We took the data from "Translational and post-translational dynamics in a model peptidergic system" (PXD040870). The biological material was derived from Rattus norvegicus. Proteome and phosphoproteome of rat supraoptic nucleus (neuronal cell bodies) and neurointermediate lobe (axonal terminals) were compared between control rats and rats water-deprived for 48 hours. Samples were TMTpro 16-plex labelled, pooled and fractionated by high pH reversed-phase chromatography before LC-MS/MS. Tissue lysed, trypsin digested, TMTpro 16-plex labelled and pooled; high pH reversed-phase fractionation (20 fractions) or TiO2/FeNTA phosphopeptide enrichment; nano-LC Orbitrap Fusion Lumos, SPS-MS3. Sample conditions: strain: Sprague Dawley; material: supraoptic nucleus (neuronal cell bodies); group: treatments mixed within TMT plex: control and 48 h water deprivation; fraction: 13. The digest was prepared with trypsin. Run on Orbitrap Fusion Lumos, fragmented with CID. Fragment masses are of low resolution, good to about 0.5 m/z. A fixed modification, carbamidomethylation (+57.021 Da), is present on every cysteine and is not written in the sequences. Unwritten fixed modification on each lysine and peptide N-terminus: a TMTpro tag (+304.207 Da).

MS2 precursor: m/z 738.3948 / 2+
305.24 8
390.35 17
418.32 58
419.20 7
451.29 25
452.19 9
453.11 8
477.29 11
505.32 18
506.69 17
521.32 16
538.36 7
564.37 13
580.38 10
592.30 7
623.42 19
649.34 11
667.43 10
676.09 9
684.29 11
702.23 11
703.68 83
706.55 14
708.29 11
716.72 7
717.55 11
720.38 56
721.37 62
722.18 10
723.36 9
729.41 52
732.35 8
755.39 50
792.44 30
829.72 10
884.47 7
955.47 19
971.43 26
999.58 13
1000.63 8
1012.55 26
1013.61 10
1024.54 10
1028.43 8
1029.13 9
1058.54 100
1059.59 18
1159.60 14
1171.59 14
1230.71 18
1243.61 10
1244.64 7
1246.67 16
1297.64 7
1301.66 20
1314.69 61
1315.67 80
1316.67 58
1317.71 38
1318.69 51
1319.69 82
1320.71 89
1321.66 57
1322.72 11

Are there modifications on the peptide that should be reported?
No modification to report.

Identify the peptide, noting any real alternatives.
LSSEAYGFAAR
Confidence in the match: confident, 99%

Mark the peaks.
390.35 a1; 418.32 b1; 419.20 b1 M+1; 477.29 a2; 505.32 b2; 521.32 y5; 564.37 a3; 592.30 b3; 684.29 y6; 721.37 b4; 722.18 b4 M+1; 729.41 p-H2O(2+); 755.39 y7; 792.44 b5; 884.47 y8; 955.47 b6; 971.43 y9; 1012.55 b7; 1013.61 b7 M+1; 1058.54 y10; 1059.59 y10 M+1; 1159.60 b8; 1230.71 b9; 1301.66 b10

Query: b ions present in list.
b1, b2, b3, b4, b5, b6, b7, b8, b9 and b10.

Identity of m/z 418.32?
Ion: b1. m/z: 418.32. Corresponds to the first residue (L), charge 1+.

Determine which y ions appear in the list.
y5, y6, y7, y8, y9 and y10.

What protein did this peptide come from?
von Willebrand factor (Vwf, A6ILU6), residues 129 to 139.